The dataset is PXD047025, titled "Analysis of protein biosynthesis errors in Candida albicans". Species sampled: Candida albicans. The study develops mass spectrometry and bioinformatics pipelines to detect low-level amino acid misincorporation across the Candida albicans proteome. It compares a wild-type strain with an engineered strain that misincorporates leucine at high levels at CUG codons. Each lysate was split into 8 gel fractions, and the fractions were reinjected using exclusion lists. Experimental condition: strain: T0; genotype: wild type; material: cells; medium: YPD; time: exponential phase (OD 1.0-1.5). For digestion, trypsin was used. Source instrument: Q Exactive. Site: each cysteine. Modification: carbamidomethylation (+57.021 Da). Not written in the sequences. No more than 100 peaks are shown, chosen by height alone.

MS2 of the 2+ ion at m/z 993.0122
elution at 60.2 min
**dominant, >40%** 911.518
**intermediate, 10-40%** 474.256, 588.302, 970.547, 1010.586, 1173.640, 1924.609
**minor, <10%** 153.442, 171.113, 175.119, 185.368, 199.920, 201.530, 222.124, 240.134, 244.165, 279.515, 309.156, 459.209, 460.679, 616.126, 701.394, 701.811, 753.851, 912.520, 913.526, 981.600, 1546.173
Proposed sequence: [Gln->pyro-Glu]-QKSLEENYVPLINPTEK [high, 90%]
PTMs: cyclisation to pyroglutamate on the N-terminus | Error: -2.8 ppm | Intensity explained: 65% | Bond coverage: 6 of 16 | Source protein: NADH dehydrogenase [ubiquinone] iron-sulfur protein 3, mitochondrial (ALI1, A0A1D8PJ73) | Residues: 43-59 | Organism: Candida albicans | Precursor neutral mass: 1984.010 Da | Stretches of unproven order: Q1-K2, S3-N7, P10-I12, P14-K17
Labelled peaks: 911.518 -> y8 | 474.256 -> y4 | 588.302 -> y5 | 1010.586 -> y9 | 1173.640 -> y10 | 240.134 -> b2 | 459.209 -> internal-SLEE | 222.124 -> b2-H2O | 309.156 -> b3-H2O | 912.520 -> y8 isotope